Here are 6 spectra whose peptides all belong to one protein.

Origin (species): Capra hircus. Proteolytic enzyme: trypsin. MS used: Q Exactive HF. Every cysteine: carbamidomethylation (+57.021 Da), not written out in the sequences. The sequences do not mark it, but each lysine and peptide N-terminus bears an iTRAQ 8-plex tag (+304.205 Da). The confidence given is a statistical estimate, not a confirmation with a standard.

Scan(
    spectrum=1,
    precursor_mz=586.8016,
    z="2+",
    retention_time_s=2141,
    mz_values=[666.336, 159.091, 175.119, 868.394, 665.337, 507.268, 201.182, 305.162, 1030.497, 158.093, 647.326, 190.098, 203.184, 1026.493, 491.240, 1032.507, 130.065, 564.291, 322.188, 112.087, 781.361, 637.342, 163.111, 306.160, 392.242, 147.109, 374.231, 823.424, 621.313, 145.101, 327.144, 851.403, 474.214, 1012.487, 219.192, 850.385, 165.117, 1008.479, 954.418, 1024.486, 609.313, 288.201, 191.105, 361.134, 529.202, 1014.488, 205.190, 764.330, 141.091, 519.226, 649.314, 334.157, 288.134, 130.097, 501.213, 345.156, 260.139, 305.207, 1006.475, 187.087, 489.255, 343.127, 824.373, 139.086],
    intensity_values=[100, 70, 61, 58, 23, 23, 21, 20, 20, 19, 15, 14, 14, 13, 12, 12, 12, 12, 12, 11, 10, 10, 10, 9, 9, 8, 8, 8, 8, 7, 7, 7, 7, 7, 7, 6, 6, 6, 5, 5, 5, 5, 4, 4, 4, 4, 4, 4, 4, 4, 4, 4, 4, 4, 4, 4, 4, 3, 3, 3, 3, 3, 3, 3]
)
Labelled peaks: {"175.119": "y1 +R", "322.188": "y2 +F", "609.313": "y4 +TW", "305.162": "y4^2", "666.336": "y5 +G", "781.361": "y6 +D", "392.242": "b1 +S", "507.268": "b2 +D", "564.291": "b3 +G", "665.337": "b4 +T", "158.093": "y1-NH3", "491.240": "y3-NH3", "649.314": "y5-NH3", "764.330": "y6-NH3", "489.255": "b2-H2O", "647.326": "b4-H2O", "637.342": "a4", "260.139": "int(TW-CO)", "288.134": "int(TW)", "306.160": "int(WF-CO)", "327.144": "int(GTW-H2O)", "334.157": "int(WF)", "345.156": "int(GTW)", "112.087": "immonium R-NH3", "159.091": "immonium W"}
Leading candidate: SDGTWFR [confident]

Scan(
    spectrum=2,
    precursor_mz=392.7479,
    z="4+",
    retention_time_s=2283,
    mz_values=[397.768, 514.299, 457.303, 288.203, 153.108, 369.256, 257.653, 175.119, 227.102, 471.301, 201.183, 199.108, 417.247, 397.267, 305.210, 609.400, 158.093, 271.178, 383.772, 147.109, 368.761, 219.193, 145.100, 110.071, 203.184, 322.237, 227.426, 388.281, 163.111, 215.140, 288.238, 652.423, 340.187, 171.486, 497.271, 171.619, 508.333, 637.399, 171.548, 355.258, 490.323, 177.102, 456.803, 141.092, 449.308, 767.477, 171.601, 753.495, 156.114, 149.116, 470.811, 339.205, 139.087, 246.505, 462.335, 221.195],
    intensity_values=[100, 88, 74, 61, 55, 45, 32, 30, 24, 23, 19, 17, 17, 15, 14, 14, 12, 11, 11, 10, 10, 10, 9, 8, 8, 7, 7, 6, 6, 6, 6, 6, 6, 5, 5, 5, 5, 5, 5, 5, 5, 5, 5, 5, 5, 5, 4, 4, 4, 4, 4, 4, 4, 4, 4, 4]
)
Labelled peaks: {"175.119": "y1 +R", "288.203": "y2 +I", "417.247": "y3 +E", "514.299": "y4 +P", "257.653": "y4^2", "369.256": "b1^2 +K", "397.768": "b2^2 +G", "471.301": "b3^2 +F", "158.093": "y1-NH3", "271.178": "y2-NH3", "497.271": "y4-NH3", "199.108": "int(PE-CO)", "227.102": "int(PE)", "340.187": "int(IPE)", "305.210": "intact tag"}
Leading candidate: KGFIPEIR [confident]

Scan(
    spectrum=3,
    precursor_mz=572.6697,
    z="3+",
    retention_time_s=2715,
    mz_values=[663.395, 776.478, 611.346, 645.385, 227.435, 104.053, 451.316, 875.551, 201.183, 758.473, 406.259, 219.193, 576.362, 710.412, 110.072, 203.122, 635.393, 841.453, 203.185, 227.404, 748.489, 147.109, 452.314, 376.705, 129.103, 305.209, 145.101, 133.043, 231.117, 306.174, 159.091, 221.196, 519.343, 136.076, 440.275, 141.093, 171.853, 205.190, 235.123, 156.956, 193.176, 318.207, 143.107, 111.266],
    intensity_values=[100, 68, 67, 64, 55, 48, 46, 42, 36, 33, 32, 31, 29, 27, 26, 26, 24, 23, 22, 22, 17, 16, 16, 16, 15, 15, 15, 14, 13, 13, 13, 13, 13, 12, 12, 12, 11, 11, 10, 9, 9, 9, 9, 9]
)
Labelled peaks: {"451.316": "y1 +K", "611.346": "y2 +C", "306.174": "y2^2", "710.412": "y3 +V", "841.453": "y4 +M", "406.259": "b1 +T", "519.343": "b2 +L", "576.362": "b3 +G", "663.395": "b4 +S", "776.478": "b5 +I", "875.551": "b6 +V", "645.385": "b4-H2O", "758.473": "b5-H2O", "203.122": "int(VM-CO)", "231.117": "int(VM)", "104.053": "immonium M", "133.043": "immonium C(cam)", "305.209": "intact tag"}
Leading candidate: TLGSIVMVCK [confident]

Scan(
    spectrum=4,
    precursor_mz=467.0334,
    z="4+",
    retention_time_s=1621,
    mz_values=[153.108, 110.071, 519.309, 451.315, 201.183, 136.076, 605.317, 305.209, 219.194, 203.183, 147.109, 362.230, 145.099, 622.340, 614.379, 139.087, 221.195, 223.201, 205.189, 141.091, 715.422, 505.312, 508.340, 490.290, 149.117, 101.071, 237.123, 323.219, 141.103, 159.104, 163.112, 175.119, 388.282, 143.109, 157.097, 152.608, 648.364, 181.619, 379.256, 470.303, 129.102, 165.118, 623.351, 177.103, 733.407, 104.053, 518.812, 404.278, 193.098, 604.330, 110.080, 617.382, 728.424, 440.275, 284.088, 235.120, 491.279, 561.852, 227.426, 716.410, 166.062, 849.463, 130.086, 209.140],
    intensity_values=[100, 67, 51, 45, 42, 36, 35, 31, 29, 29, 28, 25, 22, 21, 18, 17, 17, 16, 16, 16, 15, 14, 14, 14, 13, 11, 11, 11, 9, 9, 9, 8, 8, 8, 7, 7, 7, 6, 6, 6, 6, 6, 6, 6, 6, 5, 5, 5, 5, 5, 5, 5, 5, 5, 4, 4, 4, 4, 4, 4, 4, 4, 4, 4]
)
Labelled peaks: {"451.315": "y1 +K", "614.379": "y2 +Y", "715.422": "y3 +T", "362.230": "b1 +G", "490.290": "b2 +Q", "605.317": "b3 +D", "519.309": "b4^2 +K", "101.071": "immonium Q", "136.076": "immonium Y", "305.209": "intact tag"}
Leading candidate: GQDKITYK [confident]

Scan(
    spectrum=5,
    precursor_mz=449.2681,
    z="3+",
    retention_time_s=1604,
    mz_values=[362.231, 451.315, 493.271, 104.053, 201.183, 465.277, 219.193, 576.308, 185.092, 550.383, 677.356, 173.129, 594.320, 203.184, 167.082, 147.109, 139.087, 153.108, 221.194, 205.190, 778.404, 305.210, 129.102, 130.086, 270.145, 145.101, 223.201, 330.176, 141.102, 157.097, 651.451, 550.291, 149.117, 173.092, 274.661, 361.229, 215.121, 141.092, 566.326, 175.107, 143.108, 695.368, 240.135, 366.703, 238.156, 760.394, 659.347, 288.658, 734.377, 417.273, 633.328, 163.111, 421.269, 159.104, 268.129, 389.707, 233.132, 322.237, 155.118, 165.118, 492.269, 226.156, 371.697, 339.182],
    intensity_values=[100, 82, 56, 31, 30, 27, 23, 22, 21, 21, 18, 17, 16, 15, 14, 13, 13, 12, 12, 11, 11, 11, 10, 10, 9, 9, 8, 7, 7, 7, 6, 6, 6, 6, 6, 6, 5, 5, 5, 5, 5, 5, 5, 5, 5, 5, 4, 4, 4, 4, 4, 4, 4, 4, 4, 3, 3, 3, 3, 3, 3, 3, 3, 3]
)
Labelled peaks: {"451.315": "y1 +K", "550.383": "y2 +V", "362.231": "b1 +G", "493.271": "b2 +M", "594.320": "b3 +T", "695.368": "b4 +T", "576.308": "b3-H2O", "677.356": "b4-H2O", "778.404": "b5-H2O", "465.277": "a2", "566.326": "a3", "104.053": "immonium M", "305.210": "intact tag"}
Leading candidate: GMTTTVK [confident]

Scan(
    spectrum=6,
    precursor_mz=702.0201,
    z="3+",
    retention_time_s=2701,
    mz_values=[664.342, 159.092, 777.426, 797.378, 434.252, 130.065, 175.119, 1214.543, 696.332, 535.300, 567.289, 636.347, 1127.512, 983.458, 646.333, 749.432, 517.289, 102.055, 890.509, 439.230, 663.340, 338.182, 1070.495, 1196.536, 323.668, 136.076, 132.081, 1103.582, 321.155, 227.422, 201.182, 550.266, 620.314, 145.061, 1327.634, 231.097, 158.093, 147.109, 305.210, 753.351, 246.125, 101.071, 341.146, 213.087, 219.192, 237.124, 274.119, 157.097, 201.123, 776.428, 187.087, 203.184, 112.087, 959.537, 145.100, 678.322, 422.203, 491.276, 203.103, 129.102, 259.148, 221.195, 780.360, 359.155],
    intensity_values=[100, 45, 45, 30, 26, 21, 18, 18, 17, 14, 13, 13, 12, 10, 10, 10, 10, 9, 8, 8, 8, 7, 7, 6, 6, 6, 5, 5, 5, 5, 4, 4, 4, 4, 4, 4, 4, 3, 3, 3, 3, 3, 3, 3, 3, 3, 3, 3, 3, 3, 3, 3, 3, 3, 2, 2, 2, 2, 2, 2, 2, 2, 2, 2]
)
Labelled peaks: {"175.119": "y1 +R", "338.182": "y2 +Y", "439.230": "y3 +T", "567.289": "y4 +Q", "696.332": "y5 +E", "797.378": "y6 +T", "983.458": "y7 +W", "1070.495": "y8 +S", "1127.512": "y9 +G", "1214.543": "y10 +S", "1327.634": "y11 +L", "434.252": "b1 +E", "535.300": "b2 +T", "664.342": "b3 +E", "777.426": "b4 +I", "890.509": "b5 +L", "158.093": "y1-NH3", "321.155": "y2-NH3", "422.203": "y3-NH3", "550.266": "y4-NH3", "678.322": "y5-H2O", "780.360": "y6-NH3", "1196.536": "y10-H2O", "517.289": "b2-H2O", "646.333": "b3-H2O", "959.537": "b6-H2O", "1103.582": "b8-H2O", "636.347": "a3", "749.432": "a4", "145.061": "int(SG)", "201.123": "int(LS)", "203.103": "int(TE-CO)", "213.087": "int(TE-H2O)", "231.097": "int(TE)", "246.125": "int(SW-CO)", "274.119": "int(SW)", "341.146": "int(TEQ-H2O)", "359.155": "int(TEQ)", "101.071": "immonium Q", "102.055": "immonium E", "112.087": "immonium R-NH3", "136.076": "immonium Y", "159.092": "immonium W", "305.210": "intact tag"}
Leading candidate: ETEILSGSWTEQTYR [confident]

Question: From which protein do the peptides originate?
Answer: Complement factor H (CFH, A0A452FF76).

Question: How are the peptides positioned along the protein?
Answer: ETEILSGSWTEQTYR (29-43), TLGSIVMVCK (58-67), GQDKITYK (286-293), KGFIPEIR (296-303), SDGTWFR (519-525), GMTTTVK (822-828).

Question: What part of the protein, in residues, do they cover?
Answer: Sequence coverage is 4% (55 of 1236 residues).